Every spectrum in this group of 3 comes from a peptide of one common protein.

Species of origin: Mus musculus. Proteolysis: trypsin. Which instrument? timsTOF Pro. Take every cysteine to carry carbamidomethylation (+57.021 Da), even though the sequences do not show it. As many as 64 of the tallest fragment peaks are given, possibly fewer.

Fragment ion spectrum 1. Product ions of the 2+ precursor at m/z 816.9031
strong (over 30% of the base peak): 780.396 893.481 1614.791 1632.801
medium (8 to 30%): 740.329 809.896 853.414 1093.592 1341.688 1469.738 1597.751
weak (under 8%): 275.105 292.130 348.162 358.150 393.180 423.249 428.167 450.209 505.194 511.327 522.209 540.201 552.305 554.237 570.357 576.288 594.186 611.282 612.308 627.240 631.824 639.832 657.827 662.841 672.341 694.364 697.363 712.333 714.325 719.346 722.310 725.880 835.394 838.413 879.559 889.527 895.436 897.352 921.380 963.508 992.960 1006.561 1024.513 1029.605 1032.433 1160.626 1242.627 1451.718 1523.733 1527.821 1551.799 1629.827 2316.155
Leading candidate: YQTM[+15.9949]SILPMELYK (confidence 0.99)
Labelled peaks: y4 at 552.305; y6 at 780.396; y7 at 893.481; y8 at 1006.561; y9 at 1093.592; y11 at 1341.688; y12 at 1469.738; b2 at 292.130; b3 at 393.180; b5 at 627.240; b6 at 740.329; b7 at 853.414; y10-NH3 2+ at 612.308; y11-NH3 2+ at 662.841; y12-H2O at 1451.718; b2-NH3 at 275.105; b4-H2O at 522.209; b6-H2O at 722.310; b7-H2O at 835.394; a6 at 712.333; precursor at 1632.801; int(M[+15.9949]SI) at 348.162

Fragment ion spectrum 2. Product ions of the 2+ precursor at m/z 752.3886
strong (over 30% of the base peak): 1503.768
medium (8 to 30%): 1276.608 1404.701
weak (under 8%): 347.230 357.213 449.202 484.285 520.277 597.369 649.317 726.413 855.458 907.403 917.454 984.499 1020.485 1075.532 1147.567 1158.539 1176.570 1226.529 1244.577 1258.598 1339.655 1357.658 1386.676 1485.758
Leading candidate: VKEYEEEIHSLK (confidence 0.99)
Labelled peaks: y3 at 347.230; y4 at 484.285; y5 at 597.369; y6 at 726.413; y7 at 855.458; y8 at 984.499; y9 at 1147.567; y10 at 1276.608; y11 at 1404.701; b3 at 357.213; b4 at 520.277; b5 at 649.317; b7 at 907.403; b8 at 1020.485; b10 at 1244.577; b11 at 1357.658; y10-H2O at 1258.598; y11-H2O at 1386.676; b11-H2O at 1339.655; precursor at 1503.768

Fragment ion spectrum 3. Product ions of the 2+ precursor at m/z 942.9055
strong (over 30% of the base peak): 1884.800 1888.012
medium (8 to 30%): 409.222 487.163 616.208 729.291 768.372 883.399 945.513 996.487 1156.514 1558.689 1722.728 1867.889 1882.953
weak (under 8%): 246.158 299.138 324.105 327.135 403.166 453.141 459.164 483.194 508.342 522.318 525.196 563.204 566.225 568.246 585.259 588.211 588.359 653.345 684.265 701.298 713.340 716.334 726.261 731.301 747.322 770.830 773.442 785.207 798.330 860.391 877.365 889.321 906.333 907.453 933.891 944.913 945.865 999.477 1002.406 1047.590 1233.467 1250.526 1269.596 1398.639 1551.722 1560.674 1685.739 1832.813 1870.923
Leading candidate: YYCELCLDDMLYAR (confidence 0.99)
Labelled peaks: y2 at 246.158; y3 at 409.222; y5 at 653.345; y6 at 768.372; y7 at 883.399; y8 at 996.487; y9 at 1156.514; y10 at 1269.596; y11 at 1398.639; y12 at 1558.689; b2 at 327.135; b3 at 487.163; b4 at 616.208; b5 at 729.291; b6 at 889.321; b7 at 1002.406; y12-H2O 2+ at 770.830; a2 at 299.138; a3 at 459.164; a4 at 588.211; a5 at 701.298; precursor-H2O 2+ at 933.891; precursor at 1884.800; int(CEL) at 403.166; int(YCE) at 453.141; int(YCEL) at 566.225

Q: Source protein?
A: Ras/Rap GTPase-activating protein SynGAP (Syngap1, F6SEU4).

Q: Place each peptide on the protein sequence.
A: YYCELCLDDMLYAR (280-293), YQTMSILPMELYK (406-418), VKEYEEEIHSLK (1192-1203).

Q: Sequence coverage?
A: 3% of the protein: 39 of 1340 residues.